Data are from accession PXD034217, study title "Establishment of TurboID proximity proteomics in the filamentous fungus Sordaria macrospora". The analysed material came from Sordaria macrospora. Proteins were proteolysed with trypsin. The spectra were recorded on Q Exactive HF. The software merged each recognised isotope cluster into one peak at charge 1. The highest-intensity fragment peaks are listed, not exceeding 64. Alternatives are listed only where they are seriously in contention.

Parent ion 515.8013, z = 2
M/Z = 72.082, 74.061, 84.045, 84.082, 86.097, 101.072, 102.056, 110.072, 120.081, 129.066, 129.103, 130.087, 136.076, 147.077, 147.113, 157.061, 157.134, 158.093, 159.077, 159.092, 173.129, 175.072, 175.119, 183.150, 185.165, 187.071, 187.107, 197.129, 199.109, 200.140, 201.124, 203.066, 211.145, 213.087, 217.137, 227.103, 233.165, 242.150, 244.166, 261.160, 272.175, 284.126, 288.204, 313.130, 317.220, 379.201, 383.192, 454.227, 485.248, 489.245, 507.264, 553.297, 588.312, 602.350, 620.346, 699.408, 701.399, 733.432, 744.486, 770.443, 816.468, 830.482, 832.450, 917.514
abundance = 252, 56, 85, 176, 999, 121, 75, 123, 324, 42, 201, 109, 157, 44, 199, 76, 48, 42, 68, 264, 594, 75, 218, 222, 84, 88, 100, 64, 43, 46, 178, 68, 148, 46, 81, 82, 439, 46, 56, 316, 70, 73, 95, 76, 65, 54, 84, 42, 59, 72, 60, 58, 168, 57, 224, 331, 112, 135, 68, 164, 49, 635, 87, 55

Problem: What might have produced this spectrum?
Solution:
1) TVPLIQTMK (prob. 0.99)

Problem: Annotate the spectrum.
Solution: 72.082 is immonium V | 74.061 is a1+ | 84.045 is immonium Q-NH3 | 84.082 is immonium K-NH3 | 86.097 is immonium L/I | 101.072 is immonium Q | 129.103 is y1-H2O+ | 130.087 is y1-NH3+ | 147.113 is y1+ | 173.129 is a2+ | 201.124 is b2+ | 379.201 is y3+ | 507.264 is y4+ | 620.346 is y5+ | 733.432 is y6+ | 830.482 is y7+

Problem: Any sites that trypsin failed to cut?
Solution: No site was missed.

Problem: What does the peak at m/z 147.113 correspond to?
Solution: The ion observed at m/z 147.113 is y1+. It represents the last residue (K), charge 1+.

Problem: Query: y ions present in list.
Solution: y1, y3, y4, y5, y6 and y7.